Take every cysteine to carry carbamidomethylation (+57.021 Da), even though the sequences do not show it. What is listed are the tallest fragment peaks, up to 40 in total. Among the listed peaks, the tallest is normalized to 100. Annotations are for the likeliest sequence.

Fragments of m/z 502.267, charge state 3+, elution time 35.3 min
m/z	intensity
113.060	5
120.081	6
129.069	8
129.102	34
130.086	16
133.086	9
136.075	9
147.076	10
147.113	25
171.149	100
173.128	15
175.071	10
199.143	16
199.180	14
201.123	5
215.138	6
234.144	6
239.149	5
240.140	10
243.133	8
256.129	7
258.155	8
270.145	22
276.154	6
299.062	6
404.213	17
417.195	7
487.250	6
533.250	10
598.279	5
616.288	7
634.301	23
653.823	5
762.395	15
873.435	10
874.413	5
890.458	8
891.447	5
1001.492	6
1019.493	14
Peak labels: 147.113 is y(1), 276.154 is y(2), 404.213 is y(4), 533.250 is y(5), 634.301 is y(6), 762.395 is y(7), 890.458 is y(8), 1019.493 is y(9), 653.823 is y(12)(2+), 199.143 is b(2), 129.102 is y(1)-H2O, 130.086 is y(1)-NH3, 616.288 is y(6)-H2O, 873.435 is y(8)-NH3, 1001.492 is y(9)-H2O, 171.149 is a(2), 147.076 is int SS-CO, 173.128 is int SI-CO, 175.071 is int SS, 201.123 is int SI, 215.138 is int IE-CO, 243.133 is int IE, 417.195 is int SSIE, 487.250 is int EQKT
First choice: VVSSIEQKTEGAEK [0.99]
Modifications: none
Molecular formula: C63H109N17O25
Bonds covered: 9 of 13
Measured neutral mass: 1503.779 Da

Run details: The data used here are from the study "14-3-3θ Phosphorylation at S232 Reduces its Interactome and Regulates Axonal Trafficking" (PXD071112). The biological material was derived from Mus musculus. Sample details: material: cerebral cortex; genotype: 14-3-3θ S232A knock-in; sex: female; time: 3 months of age; extract: anti-14-3-3θ immunoprecipitation. The proteins underwent trypsin digestion. Measured on LTQ Orbitrap Velos (HCD).